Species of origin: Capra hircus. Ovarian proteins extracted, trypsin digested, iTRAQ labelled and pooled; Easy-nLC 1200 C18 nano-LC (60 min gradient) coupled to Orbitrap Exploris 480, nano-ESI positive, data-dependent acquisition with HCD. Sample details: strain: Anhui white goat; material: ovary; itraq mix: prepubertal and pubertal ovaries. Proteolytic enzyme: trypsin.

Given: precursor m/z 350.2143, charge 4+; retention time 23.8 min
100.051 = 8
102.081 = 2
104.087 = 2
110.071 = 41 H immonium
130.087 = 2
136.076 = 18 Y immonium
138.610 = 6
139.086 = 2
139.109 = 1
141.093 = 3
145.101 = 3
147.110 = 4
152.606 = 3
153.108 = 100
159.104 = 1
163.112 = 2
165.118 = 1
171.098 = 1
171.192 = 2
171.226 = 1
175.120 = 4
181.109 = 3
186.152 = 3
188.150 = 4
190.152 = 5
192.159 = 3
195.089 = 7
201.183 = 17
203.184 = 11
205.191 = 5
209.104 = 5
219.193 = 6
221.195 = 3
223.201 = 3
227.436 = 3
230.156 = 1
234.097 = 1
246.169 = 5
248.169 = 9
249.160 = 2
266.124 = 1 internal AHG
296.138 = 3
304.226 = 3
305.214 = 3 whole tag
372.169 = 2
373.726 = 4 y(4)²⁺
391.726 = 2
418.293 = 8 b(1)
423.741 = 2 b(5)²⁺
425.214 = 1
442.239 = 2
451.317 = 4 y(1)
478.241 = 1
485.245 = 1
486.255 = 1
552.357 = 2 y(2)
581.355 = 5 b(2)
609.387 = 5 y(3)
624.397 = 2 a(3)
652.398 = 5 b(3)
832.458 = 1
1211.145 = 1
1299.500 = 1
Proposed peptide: (+304.21)-LYAHGTK(+304.21)
Assignment confidence: near certain, 99%
Mods: an iTRAQ 8-plex tag on the N-terminus and an iTRAQ 8-plex tag on K7
Formula: C50[13C]14H104N16[15N]2O16
Theoretical neutral mass: 1396.8288 Da
Explained intensity: 27%
Observed mass: 1396.828 Da
Order not shown by the fragments: none